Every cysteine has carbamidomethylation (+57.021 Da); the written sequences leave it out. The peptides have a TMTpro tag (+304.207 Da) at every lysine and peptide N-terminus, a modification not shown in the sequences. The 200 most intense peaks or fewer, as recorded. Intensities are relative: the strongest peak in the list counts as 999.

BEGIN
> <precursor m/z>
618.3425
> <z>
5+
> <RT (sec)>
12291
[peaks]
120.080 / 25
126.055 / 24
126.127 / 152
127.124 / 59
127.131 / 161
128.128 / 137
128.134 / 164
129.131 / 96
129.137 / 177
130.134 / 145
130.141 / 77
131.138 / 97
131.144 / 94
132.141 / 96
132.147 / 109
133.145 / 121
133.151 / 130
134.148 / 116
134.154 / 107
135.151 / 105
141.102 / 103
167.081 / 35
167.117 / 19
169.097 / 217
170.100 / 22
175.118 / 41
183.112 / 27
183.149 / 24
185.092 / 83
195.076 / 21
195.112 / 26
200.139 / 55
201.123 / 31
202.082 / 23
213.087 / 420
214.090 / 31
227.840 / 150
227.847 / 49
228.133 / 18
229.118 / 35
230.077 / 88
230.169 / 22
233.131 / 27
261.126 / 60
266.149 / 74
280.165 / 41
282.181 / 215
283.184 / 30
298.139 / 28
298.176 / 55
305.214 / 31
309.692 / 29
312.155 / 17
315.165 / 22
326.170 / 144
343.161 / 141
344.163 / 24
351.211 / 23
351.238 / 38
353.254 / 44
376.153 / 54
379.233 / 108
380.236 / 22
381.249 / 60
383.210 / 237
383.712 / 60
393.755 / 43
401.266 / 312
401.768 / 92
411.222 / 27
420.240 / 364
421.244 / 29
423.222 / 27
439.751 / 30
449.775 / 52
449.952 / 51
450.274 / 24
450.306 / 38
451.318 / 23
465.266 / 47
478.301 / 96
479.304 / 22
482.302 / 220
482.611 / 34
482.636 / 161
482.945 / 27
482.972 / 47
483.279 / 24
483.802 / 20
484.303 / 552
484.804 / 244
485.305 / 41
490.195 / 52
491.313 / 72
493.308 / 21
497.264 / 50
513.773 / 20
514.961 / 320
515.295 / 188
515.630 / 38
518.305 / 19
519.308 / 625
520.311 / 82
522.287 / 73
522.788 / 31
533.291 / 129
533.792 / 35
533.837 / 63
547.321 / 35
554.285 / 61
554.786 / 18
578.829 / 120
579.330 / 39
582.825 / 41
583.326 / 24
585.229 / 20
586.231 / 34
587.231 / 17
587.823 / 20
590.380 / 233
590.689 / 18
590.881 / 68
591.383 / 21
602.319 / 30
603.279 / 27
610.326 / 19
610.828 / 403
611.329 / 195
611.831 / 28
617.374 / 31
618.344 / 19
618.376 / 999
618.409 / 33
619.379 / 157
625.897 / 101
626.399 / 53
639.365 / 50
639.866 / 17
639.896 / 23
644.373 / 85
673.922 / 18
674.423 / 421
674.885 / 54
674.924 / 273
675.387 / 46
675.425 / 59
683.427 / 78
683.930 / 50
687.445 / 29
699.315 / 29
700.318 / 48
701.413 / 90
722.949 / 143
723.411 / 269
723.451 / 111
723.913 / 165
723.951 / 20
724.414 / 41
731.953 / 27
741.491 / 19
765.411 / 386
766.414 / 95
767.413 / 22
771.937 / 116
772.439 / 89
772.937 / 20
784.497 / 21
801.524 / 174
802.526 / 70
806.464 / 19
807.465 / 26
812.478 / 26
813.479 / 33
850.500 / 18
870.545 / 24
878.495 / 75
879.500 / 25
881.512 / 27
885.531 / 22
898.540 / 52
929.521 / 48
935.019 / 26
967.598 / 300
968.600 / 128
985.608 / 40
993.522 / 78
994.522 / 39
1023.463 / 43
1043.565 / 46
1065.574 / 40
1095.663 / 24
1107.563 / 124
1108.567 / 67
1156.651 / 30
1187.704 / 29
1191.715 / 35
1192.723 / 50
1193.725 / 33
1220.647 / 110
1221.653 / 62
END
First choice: DVVM[Oxidation]LDNLPDLPPALVPS[Phospho]PPKR (99%)
Elemental formula: C124[13C]14H230N29[15N]4O41PS; Calculated monoisotopic mass: 3086.6736 Da; Share of listed intensity explained: 70%; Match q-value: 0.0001; Source protein: RNA polymerase II-associated protein 1 (RPAP1, Q9BWH6); Position in protein: 55-76; Organism: Homo sapiens; Precursor neutral mass: 3086.676 Da
Identified fragments:
175.12: y_1
801.52: y_4
401.27: y_4²⁺
1065.57: y_6
533.29: y_6²⁺
582.83: y_7²⁺
639.37: y_8²⁺
674.89: y_9²⁺
723.41: y_10²⁺
482.61: y_10³⁺
771.94: y_11²⁺
514.96: y_11³⁺
420.24: b_1
519.31: b_2
765.41: b_4
878.50: b_5
993.52: b_6
1107.56: b_7
1220.65: b_8
687.45: y_3-NH3
784.50: y_4-NH3
870.55: y_5-H3PO4
967.60: y_6-H3PO4
484.30: y_6-H3PO4²⁺
533.84: y_7-H3PO4²⁺
625.90: y_9-H3PO4²⁺
674.42: y_10-H3PO4²⁺
722.95: y_11-H3PO4²⁺
885.53: y_14-H3PO4²⁺
701.41: b_4-CH4SO
929.52: b_6-CH4SO
1043.57: b_7-CH4SO
1156.65: b_8-CH4SO
491.31: a_2
590.38: a_3
850.50: a_5
618.34: precursor⁵⁺
141.10: PA-CO internal
167.12: PP-CO internal
169.10: PA internal
185.09: PD-CO internal
195.11: PP internal
200.14: NL-CO internal
201.12: LD-CO internal
202.08: DN-CO internal
213.09: PD internal
228.13: NL internal
229.12: LD internal
230.08: DN internal
233.13: M[Oxidation]L-CO internal
261.13: M[Oxidation]L internal
266.15: PPA internal
282.18: PAL internal
326.17: LPD internal
343.16: LDN internal
376.15: M[Oxidation]LD internal
379.23: LPPA internal
381.25: PALV internal
423.22: PDLP internal
478.30: PPALV internal
490.20: M[Oxidation]LDN internal
305.21: whole tag
126.13: reporter
127.12: reporter
127.13: reporter
128.13: reporter
128.13: reporter
129.13: reporter
129.14: reporter
130.13: reporter
130.14: reporter
131.14: reporter
131.14: reporter
132.14: reporter
132.15: reporter
133.15: reporter
133.15: reporter
134.15: reporter
134.15: reporter
135.15: reporter
170.10: PA internal 13C
214.09: PD internal 13C
283.18: PAL internal 13C
344.16: LDN internal 13C
380.24: LPPA internal 13C
401.77: y_4²⁺ 13C
421.24: b_1 13C
479.30: PPALV internal 13C
482.95: y_10³⁺ 13C
483.28: y_10³⁺ 13C2
484.80: y_6-H3PO4²⁺ 13C
485.31: y_6-H3PO4²⁺ 13C2
515.30: y_11³⁺ 13C
515.63: y_11³⁺ 13C2
520.31: b_2 13C
533.79: y_6²⁺ 13C
583.33: y_7²⁺ 13C
591.38: a_3 13C
626.40: y_9-H3PO4²⁺ 13C
639.87: y_8²⁺ 13C
674.92: y_10-H3PO4²⁺ 13C
675.39: y_9²⁺ 13C
675.43: y_10-H3PO4²⁺ 13C2
723.45: y_11-H3PO4²⁺ 13C
723.91: y_10²⁺ 13C
723.95: y_11-H3PO4²⁺ 13C2
724.41: y_10²⁺ 13C2
766.41: b_4 13C
767.41: b_4 13C2
772.44: y_11²⁺ 13C
772.94: y_11²⁺ 13C2
802.53: y_4 13C
879.50: b_5 13C
968.60: y_6-H3PO4 13C
994.52: b_6 13C
1108.57: b_7 13C
1221.65: b_8 13C

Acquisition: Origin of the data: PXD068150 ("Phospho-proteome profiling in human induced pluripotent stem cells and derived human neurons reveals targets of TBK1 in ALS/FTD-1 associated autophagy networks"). The sample is from Homo sapiens. The sample was digested using trypsin. Fragmentation method: HCD.